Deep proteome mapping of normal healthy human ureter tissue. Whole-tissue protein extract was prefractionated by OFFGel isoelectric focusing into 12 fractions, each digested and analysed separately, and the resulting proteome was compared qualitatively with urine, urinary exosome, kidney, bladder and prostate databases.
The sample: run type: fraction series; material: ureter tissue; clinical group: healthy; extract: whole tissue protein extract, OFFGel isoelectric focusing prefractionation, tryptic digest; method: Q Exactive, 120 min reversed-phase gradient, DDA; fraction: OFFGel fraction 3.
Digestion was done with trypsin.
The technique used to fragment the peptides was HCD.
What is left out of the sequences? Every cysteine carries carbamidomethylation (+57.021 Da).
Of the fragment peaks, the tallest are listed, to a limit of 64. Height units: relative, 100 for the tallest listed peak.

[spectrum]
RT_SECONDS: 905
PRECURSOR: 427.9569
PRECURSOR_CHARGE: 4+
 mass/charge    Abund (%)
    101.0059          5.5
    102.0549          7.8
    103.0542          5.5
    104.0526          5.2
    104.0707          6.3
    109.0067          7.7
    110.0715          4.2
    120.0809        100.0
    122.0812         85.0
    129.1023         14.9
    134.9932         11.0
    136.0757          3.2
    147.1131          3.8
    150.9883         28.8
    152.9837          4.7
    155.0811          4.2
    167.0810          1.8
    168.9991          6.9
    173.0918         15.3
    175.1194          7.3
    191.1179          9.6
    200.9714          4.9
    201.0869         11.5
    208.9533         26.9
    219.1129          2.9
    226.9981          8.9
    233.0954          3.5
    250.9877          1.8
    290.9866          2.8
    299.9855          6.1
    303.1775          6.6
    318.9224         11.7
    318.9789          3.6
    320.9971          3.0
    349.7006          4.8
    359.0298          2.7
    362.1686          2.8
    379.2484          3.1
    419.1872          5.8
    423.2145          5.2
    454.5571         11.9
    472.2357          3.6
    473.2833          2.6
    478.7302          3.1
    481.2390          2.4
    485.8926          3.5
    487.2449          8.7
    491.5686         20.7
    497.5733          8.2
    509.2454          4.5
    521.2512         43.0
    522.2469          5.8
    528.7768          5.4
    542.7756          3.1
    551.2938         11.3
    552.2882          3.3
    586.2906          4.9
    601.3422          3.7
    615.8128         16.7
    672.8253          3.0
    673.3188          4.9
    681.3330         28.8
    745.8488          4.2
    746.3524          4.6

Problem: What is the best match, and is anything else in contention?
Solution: FAEMEKQRQEEQR
Match confidence: very strong, 99%

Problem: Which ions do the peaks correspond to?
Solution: {"y1": 175.1194, "y2": 303.1775, "y6(2+)": 423.2145, "y7(2+)": 487.2449, "y8(2+)": 551.2938, "y9(2+)": 615.8128, "y10(2+)": 681.3330, "y10(3+)": 454.5571, "y11(2+)": 745.8488, "y11(3+)": 497.5733, "y12(3+)": 521.2512, "b2": 219.1129, "y7-17(2+)": 478.7302, "y8-17(2+)": 542.7756, "y10-17(2+)": 672.8253, "a2": 191.1179, "int(AE-28)": 173.0918, "int(AE)": 201.0869, "immonium E": 102.0549, "immonium M": 104.0526, "immonium F": 120.0809, "y11(2+) iso1": 746.3524}

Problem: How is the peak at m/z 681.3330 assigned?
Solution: m/z 681.3330 is identified as y10(2+), representing the last 10 residues (MEKQRQEEQR), charge 2+.

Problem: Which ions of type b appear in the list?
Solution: b2.

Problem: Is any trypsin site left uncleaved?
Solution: Missed after K6 and R8; count 2.

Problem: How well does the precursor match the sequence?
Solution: Against the calculated m/z of 427.9572, the error is -0.8 ppm.